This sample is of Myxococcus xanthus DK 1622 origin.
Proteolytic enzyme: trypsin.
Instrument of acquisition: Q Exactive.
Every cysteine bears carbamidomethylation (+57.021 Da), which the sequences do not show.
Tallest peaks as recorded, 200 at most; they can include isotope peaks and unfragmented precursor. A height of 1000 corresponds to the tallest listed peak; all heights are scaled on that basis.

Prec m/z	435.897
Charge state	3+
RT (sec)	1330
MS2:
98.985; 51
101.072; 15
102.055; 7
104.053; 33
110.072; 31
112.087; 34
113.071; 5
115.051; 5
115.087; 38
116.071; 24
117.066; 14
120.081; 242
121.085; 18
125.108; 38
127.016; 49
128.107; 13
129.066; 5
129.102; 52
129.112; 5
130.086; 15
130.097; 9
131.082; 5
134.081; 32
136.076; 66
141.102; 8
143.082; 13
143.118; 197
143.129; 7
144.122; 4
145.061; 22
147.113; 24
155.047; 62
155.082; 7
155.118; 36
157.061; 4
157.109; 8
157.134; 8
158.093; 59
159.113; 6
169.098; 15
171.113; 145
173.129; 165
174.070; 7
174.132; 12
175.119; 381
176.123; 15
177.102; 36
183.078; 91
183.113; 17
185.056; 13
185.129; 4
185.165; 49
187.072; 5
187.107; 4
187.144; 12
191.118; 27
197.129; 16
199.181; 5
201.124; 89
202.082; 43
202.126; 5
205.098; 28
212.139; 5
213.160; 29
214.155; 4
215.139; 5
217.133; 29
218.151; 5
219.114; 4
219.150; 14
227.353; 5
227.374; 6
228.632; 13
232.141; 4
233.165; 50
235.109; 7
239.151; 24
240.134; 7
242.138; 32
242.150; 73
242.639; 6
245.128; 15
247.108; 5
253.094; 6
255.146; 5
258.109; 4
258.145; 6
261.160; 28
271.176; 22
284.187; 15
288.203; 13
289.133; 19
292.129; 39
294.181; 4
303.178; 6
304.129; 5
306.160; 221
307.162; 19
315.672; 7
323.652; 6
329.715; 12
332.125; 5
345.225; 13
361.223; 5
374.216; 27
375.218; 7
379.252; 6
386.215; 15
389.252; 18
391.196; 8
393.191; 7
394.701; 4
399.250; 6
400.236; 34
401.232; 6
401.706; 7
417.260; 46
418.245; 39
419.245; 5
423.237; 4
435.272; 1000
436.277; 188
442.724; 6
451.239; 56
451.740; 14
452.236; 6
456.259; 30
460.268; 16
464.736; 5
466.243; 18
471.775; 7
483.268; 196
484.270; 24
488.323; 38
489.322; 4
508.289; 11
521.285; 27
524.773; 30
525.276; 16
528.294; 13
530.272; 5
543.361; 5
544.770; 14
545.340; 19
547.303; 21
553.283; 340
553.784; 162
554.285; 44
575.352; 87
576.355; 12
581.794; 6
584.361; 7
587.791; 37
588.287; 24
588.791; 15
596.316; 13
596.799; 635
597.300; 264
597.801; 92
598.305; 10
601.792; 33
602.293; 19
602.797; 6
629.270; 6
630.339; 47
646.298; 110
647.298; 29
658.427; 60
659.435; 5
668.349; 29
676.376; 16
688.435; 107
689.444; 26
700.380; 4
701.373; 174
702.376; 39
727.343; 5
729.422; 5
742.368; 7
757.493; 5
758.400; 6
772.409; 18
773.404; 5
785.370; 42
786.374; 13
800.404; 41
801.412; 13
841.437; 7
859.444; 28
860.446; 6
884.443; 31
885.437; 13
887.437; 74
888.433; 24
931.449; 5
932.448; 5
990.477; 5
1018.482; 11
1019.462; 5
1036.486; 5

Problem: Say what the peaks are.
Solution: 175.119 y_1 +R, 306.160 y_2 +M, 646.298 y_5 +PNE, 323.652 y_5++, 401.706 y_6++ +R, 451.239 y_7++ +V, 524.773 y_8++ +F, 553.283 y_9++ +G, 596.799 y_10++ +S, 201.124 b_2 +LS, 258.145 b_3 +G, 157.109 y_1-H2O, 158.093 y_1-NH3, 289.133 y_2-NH3, 629.270 y_5-NH3, 785.370 y_6-NH3, 393.191 y_6-NH3++, 884.443 y_7-NH3, 442.724 y_7-NH3++, 544.770 y_9-NH3++, 587.791 y_10-H2O++, 183.113 b_2-H2O, 240.134 b_3-H2O, 173.129 a_2, 117.066 int. SG-CO, 145.061 int. SG, 177.102 int. GF-CO, 205.098 int. GF, 292.129 int. SGF, 391.196 int. SGFV, 460.268 int. GFVR, 102.055 imm(E), 104.053 imm(M), 112.087 imm(R-NH3), 120.081 imm(F), 121.085 imm(F) M+1, 174.132 a_2 M+1, 176.123 y_1 M+1, 202.126 b_2 M+1, 307.162 y_2 M+1, 451.740 y_7++ M+1, 525.276 y_8++ M+1, 553.784 y_9++ M+1, 554.285 y_9++ M+2, 588.287 y_10-H2O++ M+1, 588.791 y_10-H2O++ M+2, 597.300 y_10++ M+1, 597.801 y_10++ M+2, 598.305 y_10++ M+3, 647.298 y_5 M+1, 786.374 y_6-NH3 M+1

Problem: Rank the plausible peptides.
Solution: LSGFVRPNEMR, 0.99